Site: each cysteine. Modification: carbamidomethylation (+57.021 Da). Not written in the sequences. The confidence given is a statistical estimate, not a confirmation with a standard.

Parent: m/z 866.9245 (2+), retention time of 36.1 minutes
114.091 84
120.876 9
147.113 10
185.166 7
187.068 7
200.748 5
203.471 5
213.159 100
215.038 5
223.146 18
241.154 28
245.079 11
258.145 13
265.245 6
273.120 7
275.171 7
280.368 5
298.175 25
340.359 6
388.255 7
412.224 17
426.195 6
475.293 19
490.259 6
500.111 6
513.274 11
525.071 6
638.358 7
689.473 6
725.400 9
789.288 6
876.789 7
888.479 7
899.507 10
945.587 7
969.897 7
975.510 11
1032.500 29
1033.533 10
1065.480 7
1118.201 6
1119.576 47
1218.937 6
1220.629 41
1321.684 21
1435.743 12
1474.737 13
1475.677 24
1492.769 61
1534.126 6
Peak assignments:
a1	114.09
y1	147.11
a2	213.16
b2-H2O	223.15
b2	241.15
y2-NH3	258.15
int. GNT	273.12
y2	275.17
b3	298.18
y3	388.26
b4	412.22
y4	475.29
b5	513.27
y5	638.36
y9	1032.50
y14-NH3	1475.68
Peptide call: (+42.01)-VVGNTTSGSYSYSIQK [99%]
Modified residues: acetylation on the N-terminus
Error: +1.7 ppm
Matched intensity: 51%
Protein match: Dimethylglycine dehydrogenase, mitochondrial (DMGDH, Q9UI17)
Protein's organism: Homo sapiens
Neutral mass: 1731.834 Da

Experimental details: The sample is from Homo sapiens. The protease here was trypsin. Ion dissociation was performed by HCD.